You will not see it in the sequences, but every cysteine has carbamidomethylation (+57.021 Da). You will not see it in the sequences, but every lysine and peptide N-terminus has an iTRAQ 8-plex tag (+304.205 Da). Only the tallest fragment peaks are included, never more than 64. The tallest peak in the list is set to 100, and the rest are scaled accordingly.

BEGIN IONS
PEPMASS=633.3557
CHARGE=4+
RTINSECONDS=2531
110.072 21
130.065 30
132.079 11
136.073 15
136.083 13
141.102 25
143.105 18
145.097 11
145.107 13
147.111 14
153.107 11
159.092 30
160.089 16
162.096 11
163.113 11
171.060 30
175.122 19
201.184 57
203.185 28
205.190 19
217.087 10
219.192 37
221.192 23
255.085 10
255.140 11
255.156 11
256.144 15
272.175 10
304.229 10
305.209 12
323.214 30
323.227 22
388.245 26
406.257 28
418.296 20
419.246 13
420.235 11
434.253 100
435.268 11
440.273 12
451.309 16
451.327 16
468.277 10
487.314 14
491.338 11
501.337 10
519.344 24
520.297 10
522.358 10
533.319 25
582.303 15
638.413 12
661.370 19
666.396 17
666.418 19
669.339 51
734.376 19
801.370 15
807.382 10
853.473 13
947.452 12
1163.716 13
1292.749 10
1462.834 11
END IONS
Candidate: TIFWTDSQLDRIEVAK
Confidence: 90%
Elemental formula: C101[13C]14H184N28[15N]2O33 | Calculated mass: 2529.4052 Da | Intensity explained: 13% | Backbone bonds with an ion: 6 of 15 | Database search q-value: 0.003 | Source protein: Nidogen-1 (Nid1, P10493) | Position in protein: 1032-1047 | Organism: Mus musculus
Ion assignments:
159.09	imm. W
406.26	b1
451.33	y1
501.34	b2-H2O
519.34	b2
522.36	y2
638.41	a3
666.42	b3
1462.83	y10

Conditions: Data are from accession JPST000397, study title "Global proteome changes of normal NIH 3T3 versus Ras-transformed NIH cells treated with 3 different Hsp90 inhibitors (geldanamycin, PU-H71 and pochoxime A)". Sample: Mus musculus. Experimental condition: material: cultured fibroblast cells; time: 24 h treatment; medium: DMEM with 10% fetal bovine serum; mixed in run: normal NIH-3T3 and Ras-transformed NIH-3T3 cells treated with vehicle (DMSO), geldanamycin, PU-H71 or pochoxime A. Digestion: trypsin. Spectra were acquired on TripleTOF 5600.